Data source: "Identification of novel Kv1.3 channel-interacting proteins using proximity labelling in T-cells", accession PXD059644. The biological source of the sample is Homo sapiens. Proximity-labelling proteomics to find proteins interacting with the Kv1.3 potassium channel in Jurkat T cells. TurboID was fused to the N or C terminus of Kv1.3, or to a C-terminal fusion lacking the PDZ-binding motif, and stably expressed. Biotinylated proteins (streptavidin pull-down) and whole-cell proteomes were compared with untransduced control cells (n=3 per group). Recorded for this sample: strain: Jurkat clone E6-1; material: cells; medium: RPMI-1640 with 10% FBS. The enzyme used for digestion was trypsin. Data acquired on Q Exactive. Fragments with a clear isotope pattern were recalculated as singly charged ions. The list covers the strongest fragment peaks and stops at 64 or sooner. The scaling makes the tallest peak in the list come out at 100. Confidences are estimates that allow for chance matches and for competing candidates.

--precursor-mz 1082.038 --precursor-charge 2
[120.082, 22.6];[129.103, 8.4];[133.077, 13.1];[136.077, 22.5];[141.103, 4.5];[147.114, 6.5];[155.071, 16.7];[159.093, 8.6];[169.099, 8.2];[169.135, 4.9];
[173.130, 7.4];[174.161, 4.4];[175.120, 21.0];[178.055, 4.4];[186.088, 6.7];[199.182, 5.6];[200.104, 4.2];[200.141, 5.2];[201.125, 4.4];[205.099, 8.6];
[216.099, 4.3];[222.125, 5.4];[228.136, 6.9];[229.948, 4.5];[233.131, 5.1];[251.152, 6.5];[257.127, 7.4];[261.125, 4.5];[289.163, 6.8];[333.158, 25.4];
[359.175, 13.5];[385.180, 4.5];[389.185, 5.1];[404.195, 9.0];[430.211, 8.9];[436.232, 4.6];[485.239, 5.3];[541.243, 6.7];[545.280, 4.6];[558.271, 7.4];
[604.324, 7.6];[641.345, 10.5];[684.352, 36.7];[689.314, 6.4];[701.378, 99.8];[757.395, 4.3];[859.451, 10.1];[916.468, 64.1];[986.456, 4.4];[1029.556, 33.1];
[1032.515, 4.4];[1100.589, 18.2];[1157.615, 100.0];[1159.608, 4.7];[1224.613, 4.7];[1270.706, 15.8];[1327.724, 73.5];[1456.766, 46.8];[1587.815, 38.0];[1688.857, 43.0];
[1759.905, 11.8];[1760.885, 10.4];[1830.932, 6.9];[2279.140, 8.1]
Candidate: FGQAATMEGIGAIGGTPPAFNR (prob. 99%)
Monoisotopic mass: 2162.0579 Da; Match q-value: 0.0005; Observed mass: 2162.061 Da
What each peak is: immonium F = 120.08 | int PA-CO = 141.10 | int PA = 169.10 | y1 = 175.12 | int GQ = 186.09 | int QA = 200.10 | b2 = 205.10 | int GGT = 216.10 | int GIG = 228.14 | int GQA = 257.13 | y2 = 289.16 | b3 = 333.16 | b4 = 404.20 | int PAFN = 430.21 | y3 = 436.23 | b6-H2O = 558.27 | y5 = 604.32 | y6-NH3 = 684.35 | b7-H2O = 689.31 | y6 = 701.38 | y8 = 859.45 | y9 = 916.47 | y10 = 1029.56 | y11 = 1100.59 | y12 = 1157.62 | y13 = 1270.71 | y14 = 1327.72 | y15 = 1456.77 | y16 = 1587.82 | y17 = 1688.86 | y18 = 1759.91 | y19 = 1830.93